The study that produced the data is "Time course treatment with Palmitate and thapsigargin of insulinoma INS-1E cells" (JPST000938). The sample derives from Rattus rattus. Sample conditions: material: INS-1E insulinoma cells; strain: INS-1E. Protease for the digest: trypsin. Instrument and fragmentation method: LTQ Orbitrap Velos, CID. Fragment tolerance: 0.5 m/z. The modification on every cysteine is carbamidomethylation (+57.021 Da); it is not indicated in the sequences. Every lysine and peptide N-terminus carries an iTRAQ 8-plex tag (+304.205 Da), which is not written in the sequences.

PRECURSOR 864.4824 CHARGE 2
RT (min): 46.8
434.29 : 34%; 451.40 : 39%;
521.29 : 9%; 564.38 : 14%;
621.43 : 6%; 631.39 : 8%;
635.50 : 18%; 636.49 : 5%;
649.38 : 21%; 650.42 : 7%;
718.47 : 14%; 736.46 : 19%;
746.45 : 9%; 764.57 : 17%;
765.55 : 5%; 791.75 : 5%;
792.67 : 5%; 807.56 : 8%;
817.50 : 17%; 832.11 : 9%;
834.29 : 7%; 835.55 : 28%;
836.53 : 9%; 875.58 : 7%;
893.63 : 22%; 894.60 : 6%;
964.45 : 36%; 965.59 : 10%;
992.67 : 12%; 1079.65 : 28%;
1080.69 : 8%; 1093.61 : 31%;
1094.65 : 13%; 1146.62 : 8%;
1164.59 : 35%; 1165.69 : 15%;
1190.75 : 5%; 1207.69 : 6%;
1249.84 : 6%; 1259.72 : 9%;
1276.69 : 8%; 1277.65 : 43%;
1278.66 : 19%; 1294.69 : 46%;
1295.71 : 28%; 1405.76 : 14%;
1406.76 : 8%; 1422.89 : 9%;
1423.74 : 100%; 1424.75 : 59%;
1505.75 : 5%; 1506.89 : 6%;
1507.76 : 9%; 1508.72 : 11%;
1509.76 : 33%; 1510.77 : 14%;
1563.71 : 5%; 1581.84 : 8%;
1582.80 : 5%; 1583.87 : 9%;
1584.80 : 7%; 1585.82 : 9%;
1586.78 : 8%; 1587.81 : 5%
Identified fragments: y1 +K 451.40, y2 +L 564.38, y3 +A 635.50, y4 +E 764.57, y5 +E 893.63, y6 +V 992.67, y7 +S 1079.65, y8 +Q 1207.69, y9 +S 1294.69, b1 +E 434.29, b2 +S 521.29, b3 +Q 649.38, b4 +S 736.46, b5 +V 835.55, b6 +E 964.45, b7 +E 1093.61, b8 +A 1164.59, b9 +L 1277.65, y4-H2O 746.45, y5-H2O 875.58, y8-NH3 1190.75, y9-H2O 1276.69, b3-H2O 631.39, b4-H2O 718.47, b5-H2O 817.50, b8-H2O 1146.62, b9-H2O 1259.72, a3 621.43, a5 807.56, y3 13C 636.49, b3 13C 650.42, y4 13C 765.55, b5 13C 836.53, y5 13C 894.60, b6 13C 965.59, y7 13C 1080.69, b7 13C 1094.65, b8 13C 1165.69, b9 13C 1278.66, y9 13C 1295.71
Candidate peptides:
1. ESQSVEEALK 99%
Modified residues: only the fixed ones; Calculated mass: 1726.9563 Da; Error: -3.5 ppm; Explained intensity: 66%; Measured neutral mass: 1726.950 Da